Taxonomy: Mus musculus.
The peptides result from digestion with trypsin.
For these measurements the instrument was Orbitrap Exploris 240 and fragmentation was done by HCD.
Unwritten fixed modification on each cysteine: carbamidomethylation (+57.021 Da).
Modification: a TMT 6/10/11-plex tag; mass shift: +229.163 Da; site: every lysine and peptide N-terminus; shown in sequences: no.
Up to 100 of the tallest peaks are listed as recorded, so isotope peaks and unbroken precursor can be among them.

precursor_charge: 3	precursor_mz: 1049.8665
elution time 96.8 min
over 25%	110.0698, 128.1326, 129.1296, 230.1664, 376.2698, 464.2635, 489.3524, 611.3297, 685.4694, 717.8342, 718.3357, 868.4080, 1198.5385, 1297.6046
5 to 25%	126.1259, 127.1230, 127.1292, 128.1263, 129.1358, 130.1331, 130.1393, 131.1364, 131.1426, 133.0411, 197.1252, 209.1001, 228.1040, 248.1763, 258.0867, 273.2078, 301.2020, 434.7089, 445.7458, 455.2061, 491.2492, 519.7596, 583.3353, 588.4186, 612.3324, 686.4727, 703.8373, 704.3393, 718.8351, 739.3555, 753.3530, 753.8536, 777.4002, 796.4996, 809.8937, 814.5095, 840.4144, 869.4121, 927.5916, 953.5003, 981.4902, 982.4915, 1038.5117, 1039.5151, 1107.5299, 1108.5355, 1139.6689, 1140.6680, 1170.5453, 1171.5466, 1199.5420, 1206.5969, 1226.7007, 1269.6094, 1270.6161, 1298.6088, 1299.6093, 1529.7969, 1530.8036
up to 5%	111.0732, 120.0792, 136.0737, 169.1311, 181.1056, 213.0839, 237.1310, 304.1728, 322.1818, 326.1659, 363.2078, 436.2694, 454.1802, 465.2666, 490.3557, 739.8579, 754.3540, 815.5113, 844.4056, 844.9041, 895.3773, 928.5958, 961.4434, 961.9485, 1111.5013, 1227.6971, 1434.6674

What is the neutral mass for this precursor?
M = (m/z − 1.00728) × 3 = 3146.578 Da.

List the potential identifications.
* AYFPCIGCVHAISTDSPDLEPVLK | 0.99

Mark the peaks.
H immonium at 110.0698 | H immonium M+1 at 111.0732 | F immonium at 120.0792 | tag reporter at 126.1259 | tag reporter at 127.1230 | tag reporter at 127.1292 | tag reporter at 128.1263 | tag reporter at 128.1326 | tag reporter at 129.1296 | tag reporter at 129.1358 | tag reporter at 130.1331 | tag reporter at 130.1393 | tag reporter at 131.1364 | tag reporter at 131.1426 | C(cam) immonium at 133.0411 | Y immonium at 136.0737 | int. PV-CO at 169.1311 | int. HA-CO at 181.1056 | int. PV at 197.1252 | int. HA at 209.1001 | int. PD at 213.0839 | intact tag at 230.1664 | int. VH at 237.1310 | int. PC at 258.0867 | a1 at 273.2078 | b1 at 301.2020 | int. HAI at 322.1818 | int. PDL at 326.1659 | y1 at 376.2698 | a2 at 436.2694 | int. GCVH at 454.1802 | int. PDLE at 455.2061 | b2 at 464.2635 | b2 M+1 at 465.2666 | y2 at 489.3524 | y2 M+1 at 490.3557 | a3 at 583.3353 | y3 at 588.4186 | b3 at 611.3297 | b3 M+1 at 612.3324 | y4 at 685.4694 | y4 M+1 at 686.4727 | b10(2+) at 717.8342 | b10(2+) M+1 at 718.3357 | b10(2+) M+2 at 718.8351 | b11(2+) at 753.3530 | b11(2+) M+1 at 753.8536 | b11(2+) M+2 at 754.3540 | y5-H2O at 796.4996 | b12(2+) at 809.8937 | y5 at 814.5095 | y5 M+1 at 815.5113 | a5 at 840.4144 | b13-H2O(2+) at 844.4056 | b13-H2O(2+) M+1 at 844.9041 | b5 at 868.4080 | b5 M+1 at 869.4121 | y6 at 927.5916 | y6 M+1 at 928.5958 | a6 at 953.5003 | b15(2+) at 961.4434 | b15(2+) M+1 at 961.9485 | b6 at 981.4902 | b6 M+1 at 982.4915 | b7 at 1038.5117 | b7 M+1 at 1039.5151 | y8 at 1139.6689 | y8 M+1 at 1140.6680 | a8 at 1170.5453 | a8 M+1 at 1171.5466 | b8 at 1198.5385 | b8 M+1 at 1199.5420 | y9 at 1226.7007 | y9 M+1 at 1227.6971 | a9 at 1269.6094 | a9 M+1 at 1270.6161 | b9 at 1297.6046 | b9 M+1 at 1298.6088 | b9 M+2 at 1299.6093 | b10 at 1434.6674 | y12 at 1529.7969 | y12 M+1 at 1530.8036

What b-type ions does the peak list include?
b1, b2, b3, b5, b6, b7, b8, b9, b10, b11, b12 and b15.

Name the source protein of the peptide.
Kininogen-1 (Kng1, O08677), residues 137 to 160.

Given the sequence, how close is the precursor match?
The computed m/z is 1049.8802; the error is therefore -13.0 ppm.